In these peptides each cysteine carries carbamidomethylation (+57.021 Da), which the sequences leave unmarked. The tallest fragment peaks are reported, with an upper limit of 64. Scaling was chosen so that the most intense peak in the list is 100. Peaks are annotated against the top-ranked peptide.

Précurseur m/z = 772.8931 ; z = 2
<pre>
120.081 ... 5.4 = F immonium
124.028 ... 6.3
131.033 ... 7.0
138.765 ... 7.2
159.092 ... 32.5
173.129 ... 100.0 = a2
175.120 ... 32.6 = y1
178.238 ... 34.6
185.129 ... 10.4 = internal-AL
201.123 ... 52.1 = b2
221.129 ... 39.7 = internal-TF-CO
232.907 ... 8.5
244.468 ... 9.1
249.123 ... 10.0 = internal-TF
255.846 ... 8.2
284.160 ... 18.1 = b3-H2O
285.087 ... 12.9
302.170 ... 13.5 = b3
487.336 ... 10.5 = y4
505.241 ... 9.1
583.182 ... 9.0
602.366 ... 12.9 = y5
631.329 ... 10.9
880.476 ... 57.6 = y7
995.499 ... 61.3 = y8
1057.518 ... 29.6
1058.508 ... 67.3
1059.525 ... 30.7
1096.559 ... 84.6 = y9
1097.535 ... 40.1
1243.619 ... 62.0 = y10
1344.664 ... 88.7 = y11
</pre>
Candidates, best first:
* SITFTDFMDALKR	99%
Modifications: none | Elemental formula: C69H109N17O21S | Calculated monoisotopic mass: 1543.7705 Da | Error: +0.8 ppm | Intensity explained: 67% | Bond coverage: 8 of 12 | Species: Trichoplusia ni | Order taken from the database: S1-I2, F7-M8, A10-K12

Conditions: Organisms in this study: Spodoptera frugiperda and Trichoplusia ni. Proteolysis: trypsin. Fragments with a clear isotope pattern were recalculated as singly charged ions.